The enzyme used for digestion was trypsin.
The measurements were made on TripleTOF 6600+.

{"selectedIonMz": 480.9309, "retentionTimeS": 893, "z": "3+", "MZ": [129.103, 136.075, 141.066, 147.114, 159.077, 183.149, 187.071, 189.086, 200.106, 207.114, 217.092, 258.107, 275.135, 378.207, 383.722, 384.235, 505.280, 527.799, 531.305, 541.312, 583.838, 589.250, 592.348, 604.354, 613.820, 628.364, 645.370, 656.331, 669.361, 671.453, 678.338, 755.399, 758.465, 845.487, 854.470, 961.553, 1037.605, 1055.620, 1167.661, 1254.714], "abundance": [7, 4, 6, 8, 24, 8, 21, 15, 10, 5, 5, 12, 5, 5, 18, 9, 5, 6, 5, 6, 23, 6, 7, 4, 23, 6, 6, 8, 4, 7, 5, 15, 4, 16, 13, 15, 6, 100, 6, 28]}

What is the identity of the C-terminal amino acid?
Lysine (K).

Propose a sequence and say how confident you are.
DAAQPLSLENVRK
Chance of being right: 99%

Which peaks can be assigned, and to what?
| m/z | ion |
|---|---|
| 129.103 | y1-H2O |
| 147.114 | y1 |
| 159.077 | a2 |
| 187.071 | b2 |
| 258.107 | b3 |
| 583.838 | y10-NH3++ |
| 592.348 | y10++ |
| 645.370 | y5 |
| 758.465 | y6 |
| 845.487 | y7 |
| 1037.605 | y9-H2O |
| 1055.620 | y9 |
| 1254.714 | y11 |

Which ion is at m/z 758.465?
Peak at m/z 758.465, assigned y6: the last 6 residues (LENVRK), charge 1+.

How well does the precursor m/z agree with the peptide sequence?
The calculated m/z is 480.9317, so the error is -1.6 ppm.